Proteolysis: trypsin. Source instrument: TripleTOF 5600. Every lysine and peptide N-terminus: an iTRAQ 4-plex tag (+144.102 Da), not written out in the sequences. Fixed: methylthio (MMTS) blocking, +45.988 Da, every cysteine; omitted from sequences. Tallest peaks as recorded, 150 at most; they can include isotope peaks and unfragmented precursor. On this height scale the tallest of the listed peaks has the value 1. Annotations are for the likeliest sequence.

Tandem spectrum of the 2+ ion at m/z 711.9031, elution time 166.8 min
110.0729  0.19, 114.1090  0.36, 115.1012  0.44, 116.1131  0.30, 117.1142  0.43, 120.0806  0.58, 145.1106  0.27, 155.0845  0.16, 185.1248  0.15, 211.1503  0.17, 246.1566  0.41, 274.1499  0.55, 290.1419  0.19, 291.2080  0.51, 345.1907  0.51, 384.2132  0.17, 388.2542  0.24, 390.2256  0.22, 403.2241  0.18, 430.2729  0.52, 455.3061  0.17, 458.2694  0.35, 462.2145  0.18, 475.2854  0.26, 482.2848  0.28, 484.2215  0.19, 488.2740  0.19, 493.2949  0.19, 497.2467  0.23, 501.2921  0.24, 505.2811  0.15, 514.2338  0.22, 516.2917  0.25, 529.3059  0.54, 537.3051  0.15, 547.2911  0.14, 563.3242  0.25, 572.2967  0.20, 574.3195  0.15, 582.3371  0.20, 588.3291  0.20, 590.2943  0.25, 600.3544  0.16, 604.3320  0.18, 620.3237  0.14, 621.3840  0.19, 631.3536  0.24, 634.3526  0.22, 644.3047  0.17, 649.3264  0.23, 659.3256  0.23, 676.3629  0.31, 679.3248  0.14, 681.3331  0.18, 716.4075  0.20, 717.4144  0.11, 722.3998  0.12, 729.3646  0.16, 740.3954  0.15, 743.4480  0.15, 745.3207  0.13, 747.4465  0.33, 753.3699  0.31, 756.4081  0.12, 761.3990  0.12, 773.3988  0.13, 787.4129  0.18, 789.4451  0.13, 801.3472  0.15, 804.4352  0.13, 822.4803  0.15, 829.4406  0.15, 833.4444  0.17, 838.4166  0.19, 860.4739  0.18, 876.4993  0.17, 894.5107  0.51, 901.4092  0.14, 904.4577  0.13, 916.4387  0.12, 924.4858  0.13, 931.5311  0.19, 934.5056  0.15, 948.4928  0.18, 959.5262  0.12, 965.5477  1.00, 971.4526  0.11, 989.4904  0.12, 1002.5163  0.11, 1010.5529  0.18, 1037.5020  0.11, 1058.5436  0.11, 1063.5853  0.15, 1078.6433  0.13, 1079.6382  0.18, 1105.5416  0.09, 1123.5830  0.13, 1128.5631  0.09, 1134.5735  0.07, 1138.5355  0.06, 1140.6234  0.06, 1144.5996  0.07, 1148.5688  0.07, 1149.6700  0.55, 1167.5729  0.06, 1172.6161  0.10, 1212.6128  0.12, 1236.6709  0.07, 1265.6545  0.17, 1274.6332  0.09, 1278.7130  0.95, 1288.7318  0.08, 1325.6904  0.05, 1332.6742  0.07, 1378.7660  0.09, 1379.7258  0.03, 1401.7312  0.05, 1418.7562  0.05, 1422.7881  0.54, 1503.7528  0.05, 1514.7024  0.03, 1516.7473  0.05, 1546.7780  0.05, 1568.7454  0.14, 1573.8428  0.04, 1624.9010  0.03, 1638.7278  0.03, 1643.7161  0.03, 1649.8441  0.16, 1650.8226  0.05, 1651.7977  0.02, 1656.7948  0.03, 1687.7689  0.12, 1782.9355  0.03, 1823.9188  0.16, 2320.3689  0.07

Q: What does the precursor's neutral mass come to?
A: Computed: 1421.792 Da. Method: (m/z − 1.00728) × 2.

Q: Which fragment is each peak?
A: 563.3242 y5, 747.4465 y7, 894.5107 y8, 965.5477 y9, 1149.6700 y11, 274.1499 b1, 345.1907 b2, 458.2694 b3, 529.3059 b4, 931.5311 b8, 246.1566 a1, 430.2729 a3, 120.0806 Imm-F, 114.1090 tag reporter, 115.1012 tag reporter, 116.1131 tag reporter, 117.1142 tag reporter

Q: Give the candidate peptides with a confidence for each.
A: EALAFLAAFAVR, probability 99%

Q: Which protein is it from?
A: Octaprenyl diphosphate synthase (A4H96_14865, A0A179B6J5), residues 308 to 319 (shared; other genes: 1).